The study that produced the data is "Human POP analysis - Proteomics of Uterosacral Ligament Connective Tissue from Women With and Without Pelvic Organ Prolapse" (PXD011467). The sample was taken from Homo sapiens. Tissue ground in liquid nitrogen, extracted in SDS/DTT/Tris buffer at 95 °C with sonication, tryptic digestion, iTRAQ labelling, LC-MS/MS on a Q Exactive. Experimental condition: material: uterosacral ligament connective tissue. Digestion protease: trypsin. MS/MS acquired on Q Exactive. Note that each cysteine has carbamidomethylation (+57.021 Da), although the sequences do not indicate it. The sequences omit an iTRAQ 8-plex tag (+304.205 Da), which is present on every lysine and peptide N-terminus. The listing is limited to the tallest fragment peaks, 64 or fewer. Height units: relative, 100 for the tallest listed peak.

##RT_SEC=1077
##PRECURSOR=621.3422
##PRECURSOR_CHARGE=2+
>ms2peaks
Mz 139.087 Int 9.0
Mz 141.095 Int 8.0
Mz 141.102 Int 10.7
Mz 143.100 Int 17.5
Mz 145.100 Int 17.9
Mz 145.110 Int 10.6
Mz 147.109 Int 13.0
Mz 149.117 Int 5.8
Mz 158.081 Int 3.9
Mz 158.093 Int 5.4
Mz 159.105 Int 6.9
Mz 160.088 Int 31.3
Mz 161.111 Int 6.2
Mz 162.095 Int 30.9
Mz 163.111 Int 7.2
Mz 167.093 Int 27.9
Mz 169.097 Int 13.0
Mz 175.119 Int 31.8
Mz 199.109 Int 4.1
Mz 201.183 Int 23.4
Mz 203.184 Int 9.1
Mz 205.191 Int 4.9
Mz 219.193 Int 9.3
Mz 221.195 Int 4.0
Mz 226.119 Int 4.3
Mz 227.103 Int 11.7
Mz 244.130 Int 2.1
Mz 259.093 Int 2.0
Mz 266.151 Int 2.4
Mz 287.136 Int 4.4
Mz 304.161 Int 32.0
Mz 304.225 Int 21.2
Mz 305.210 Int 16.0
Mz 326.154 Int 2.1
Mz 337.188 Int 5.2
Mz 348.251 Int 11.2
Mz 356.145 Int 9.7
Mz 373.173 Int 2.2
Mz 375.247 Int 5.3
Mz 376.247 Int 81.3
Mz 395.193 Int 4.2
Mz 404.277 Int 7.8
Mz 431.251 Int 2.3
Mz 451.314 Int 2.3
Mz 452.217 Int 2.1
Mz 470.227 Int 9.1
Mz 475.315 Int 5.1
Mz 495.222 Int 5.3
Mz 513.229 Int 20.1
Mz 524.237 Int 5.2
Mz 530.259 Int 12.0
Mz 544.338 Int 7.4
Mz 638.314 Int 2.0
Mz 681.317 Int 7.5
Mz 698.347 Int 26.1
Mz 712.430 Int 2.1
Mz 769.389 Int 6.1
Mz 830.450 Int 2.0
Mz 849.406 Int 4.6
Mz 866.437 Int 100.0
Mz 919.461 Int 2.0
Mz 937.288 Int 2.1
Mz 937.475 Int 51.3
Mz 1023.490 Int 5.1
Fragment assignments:
866.437  y8
376.247  b1
304.161  y2
175.119  y1
698.347  y6
513.229  y4-NH3
305.210  tag ion
169.097  int PA
530.259  y4
227.103  int PE
348.251  a1
141.102  int PA-CO
356.145  int PEE
681.317  y6-NH3
544.338  b3
769.389  y7
158.093  y1-NH3
524.237  int PAPEE
337.188  int PAPA
849.406  y8-NH3
287.136  y2-NH3
395.193  int PAPE
199.109  int PE-CO
266.151  int PAP
712.430  b5
259.093  int EE
Candidates, best first:
- APAPAPEER (confidence 0.99)
Modified residues: only the fixed ones | Calculated monoisotopic mass: 1240.6719 Da | Bond coverage: 6 of 8 | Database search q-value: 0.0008 | Protein: Adipocyte enhancer-binding protein 1 (AEBP1, Q8IUX7) | Location: 278-286 | Neutral mass: 1240.670 Da